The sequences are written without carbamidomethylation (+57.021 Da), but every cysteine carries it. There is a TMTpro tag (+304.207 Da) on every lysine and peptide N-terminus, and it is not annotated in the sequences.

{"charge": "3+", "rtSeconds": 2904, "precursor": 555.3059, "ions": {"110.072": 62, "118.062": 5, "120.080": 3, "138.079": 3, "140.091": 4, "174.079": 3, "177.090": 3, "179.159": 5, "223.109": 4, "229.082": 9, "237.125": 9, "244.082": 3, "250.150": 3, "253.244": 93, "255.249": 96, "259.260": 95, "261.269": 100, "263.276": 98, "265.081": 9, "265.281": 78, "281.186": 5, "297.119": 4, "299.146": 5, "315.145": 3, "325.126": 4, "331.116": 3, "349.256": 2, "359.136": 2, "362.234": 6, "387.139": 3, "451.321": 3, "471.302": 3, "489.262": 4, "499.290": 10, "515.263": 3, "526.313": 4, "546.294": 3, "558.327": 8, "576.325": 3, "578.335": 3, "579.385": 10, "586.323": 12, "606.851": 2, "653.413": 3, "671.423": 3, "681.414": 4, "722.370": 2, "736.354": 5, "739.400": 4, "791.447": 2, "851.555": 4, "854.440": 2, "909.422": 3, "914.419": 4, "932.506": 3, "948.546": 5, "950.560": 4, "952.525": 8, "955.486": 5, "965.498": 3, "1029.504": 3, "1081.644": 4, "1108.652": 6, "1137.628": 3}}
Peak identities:
451.32	y1+
579.39	y2+
739.40	y3+
965.50	y5+
362.23	b1+
499.29	b2+
250.15	b2++
586.32	b3+
722.37	y3-NH3+
471.30	a2+
558.33	a3+
110.07	immonium H
Candidate: GHSIPECQK (highly likely, 90%)
Modifications: only the fixed ones
Formula: C59[13C]14H120N16[15N]4O21S
Monoisotopic mass: 1662.9009 Da
Precursor error: -3.0 ppm
Share of listed intensity explained: 14%
Backbone bonds with an ion: 7 of 8
Taxon: Cricetulus griseus

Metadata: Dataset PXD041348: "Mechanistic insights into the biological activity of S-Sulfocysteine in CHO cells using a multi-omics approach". The sample originates from Cricetulus griseus. enzyme=trypsin. Instrument = timsTOF Pro.